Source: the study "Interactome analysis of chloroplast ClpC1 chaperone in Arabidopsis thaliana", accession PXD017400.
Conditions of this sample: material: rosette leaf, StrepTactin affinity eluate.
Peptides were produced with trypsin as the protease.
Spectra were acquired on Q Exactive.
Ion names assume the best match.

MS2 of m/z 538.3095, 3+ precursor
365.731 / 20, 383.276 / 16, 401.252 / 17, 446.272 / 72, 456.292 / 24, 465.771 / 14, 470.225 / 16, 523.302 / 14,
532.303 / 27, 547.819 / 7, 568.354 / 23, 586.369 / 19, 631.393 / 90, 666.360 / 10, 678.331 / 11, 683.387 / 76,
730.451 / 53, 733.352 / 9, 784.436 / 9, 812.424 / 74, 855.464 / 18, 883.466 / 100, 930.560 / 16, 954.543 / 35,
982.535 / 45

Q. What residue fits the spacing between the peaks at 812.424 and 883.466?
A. A residue mass of 71.037, that of alanine (A), matches the observed gap of 71.042.

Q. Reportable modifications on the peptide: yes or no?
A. Yes, it carries carbamidomethylation on K10.

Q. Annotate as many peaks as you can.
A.
446.272	y4
631.393	y5
730.451	y6
365.731	y6++
401.252	y7++
465.771	y8++
383.276	b3
568.354	b5
683.387	b6
812.424	b7
883.466	b8
982.535	b9
666.360	b6-NH3
784.436	a7
855.464	a8
954.543	a9
532.303	p-H2O+++

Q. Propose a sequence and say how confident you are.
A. RIIGQDEAVK[Carbamidomethyl]AISR (90%)

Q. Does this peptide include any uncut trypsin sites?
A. 1 altogether: after R1.

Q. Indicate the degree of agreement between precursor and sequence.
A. The deviation from the calculated m/z of 538.3092 is +0.6 ppm.

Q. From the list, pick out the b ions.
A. b3, b5, b6, b7, b8 and b9.

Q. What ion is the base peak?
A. m/z 883.466 corresponds to b8, i.e. the first 8 residues (RIIGQDEA), charge 1+.